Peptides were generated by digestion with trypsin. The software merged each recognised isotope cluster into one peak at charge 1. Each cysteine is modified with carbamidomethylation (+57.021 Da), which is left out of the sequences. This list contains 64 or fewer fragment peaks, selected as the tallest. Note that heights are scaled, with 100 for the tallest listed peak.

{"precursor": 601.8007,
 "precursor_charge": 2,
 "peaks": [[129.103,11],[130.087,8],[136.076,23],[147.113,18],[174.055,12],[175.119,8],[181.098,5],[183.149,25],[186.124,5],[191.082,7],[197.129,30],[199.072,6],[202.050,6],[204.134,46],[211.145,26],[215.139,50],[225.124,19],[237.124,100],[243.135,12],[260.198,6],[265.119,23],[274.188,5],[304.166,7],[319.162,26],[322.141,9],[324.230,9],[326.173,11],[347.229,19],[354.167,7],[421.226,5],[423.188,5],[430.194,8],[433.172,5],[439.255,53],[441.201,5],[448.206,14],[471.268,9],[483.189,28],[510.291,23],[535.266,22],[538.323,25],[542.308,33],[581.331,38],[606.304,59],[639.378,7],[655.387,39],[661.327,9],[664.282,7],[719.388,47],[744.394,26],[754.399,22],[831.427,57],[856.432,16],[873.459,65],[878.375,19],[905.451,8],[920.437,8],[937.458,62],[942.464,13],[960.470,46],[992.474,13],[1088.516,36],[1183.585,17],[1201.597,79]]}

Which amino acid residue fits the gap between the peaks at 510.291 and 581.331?
The observed gap, 71.040, agrees with the residue mass of alanine (A), 71.037.

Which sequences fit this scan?
ELESYAYSIK
Estimated probability: 0.99
Could also be: none in contention

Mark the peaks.
- 129.103: y1-H2O+
- 130.087: y1-NH3+
- 136.076: Y immonium
- 147.113: y1+
- 215.139: a2+
- 225.124: b2-H2O+
- 243.135: b2+
- 260.198: y2+
- 322.141: internal-SYA
- 347.229: y3+
- 354.167: b3-H2O+
- 441.201: b4-H2O+
- 510.291: y4+
- 581.331: y5+
- 744.394: y6+
- 831.427: y7+
- 942.464: y8-H2O+
- 960.470: y8+

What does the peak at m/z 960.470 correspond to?
m/z 960.470: y8+, the last 8 residues (ESYAYSIK), charge 1+.

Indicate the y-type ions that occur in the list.
y1, y2, y3, y4, y5, y6, y7 and y8.